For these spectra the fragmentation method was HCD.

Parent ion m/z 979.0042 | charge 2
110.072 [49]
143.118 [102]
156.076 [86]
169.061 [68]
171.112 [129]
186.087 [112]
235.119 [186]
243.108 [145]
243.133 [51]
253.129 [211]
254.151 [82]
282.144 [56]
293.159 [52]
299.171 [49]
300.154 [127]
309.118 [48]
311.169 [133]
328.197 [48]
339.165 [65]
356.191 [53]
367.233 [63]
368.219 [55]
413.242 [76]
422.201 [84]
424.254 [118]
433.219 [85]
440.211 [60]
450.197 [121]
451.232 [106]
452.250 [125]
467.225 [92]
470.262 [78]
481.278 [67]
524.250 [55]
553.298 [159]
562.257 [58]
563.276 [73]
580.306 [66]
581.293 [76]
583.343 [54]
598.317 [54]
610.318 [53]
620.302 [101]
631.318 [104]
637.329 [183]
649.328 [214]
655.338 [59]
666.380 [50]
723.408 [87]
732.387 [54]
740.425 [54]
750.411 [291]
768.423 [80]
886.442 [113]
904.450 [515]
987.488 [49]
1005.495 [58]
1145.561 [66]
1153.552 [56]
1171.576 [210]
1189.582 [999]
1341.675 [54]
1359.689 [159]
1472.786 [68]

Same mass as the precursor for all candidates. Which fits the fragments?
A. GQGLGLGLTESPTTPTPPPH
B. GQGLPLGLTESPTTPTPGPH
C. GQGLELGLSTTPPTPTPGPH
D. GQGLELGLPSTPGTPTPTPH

D (GQGLELGLPSTPGTPTPTPH).

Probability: 0.99
Fragment assignments: 110.072 Imm-H, 143.118 GL-28 internal, 156.076 y1, 169.061 b2-17, 171.112 GL internal, 186.087 b2, 235.119 y2-18, 243.108 b3, 243.133 LE internal, 253.129 y2, 282.144 GLE-18 internal, 299.171 QGL internal, 300.154 GLE internal, 328.197 a4, 339.165 b4-17, 356.191 b4, 413.242 GLEL internal, 433.219 y4-18, 440.211 PSTPG internal, 451.232 y4, 467.225 b5-18, 580.306 b6-18, 581.293 b6-17, 598.317 b6, 631.318 y6-18, 637.329 b7-18, 649.328 y6, 655.338 b7, 740.425 a8, 750.411 b8-18, 768.423 b8, 886.442 y9-18, 904.450 y9, 987.488 y10-18, 1005.495 y10, 1171.576 y12-18, 1189.582 y12, 1341.675 y14-18, 1359.689 y14